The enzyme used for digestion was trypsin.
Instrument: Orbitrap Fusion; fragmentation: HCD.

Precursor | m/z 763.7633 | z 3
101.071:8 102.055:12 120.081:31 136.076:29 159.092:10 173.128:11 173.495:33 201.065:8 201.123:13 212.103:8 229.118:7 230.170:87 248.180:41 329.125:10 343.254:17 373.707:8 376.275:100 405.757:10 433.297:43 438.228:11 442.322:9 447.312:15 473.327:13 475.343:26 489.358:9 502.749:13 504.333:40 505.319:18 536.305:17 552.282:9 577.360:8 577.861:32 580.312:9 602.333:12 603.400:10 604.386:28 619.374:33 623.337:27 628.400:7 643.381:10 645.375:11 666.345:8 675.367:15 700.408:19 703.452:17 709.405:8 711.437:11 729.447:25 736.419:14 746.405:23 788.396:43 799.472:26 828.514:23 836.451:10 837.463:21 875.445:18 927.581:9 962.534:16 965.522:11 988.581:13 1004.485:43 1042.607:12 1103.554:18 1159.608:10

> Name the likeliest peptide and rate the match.
* (+229.16)-MSINAEEVVVGDLVEVK(+229.16) | firm

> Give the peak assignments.
376.275,y1
475.343,y2
604.386,y3
703.452,y4
988.581,y7
675.367,b4
746.405,b5
875.445,b6
1004.485,b7
1103.554,b8
102.055,imm E
230.170,cleaved tag
Likely co-fragmented peptide: (+229.16)-LVWTVVDANVQTLSC(+57.02)K(+229.16), 3+, precursor 764.43. Ions: b2 442.322, y2 536.305, y3 623.337, b3 628.400, b4 729.447, y4 736.419, b5 828.514, y5 837.463, b6 927.581, y6 965.522, b7 1042.607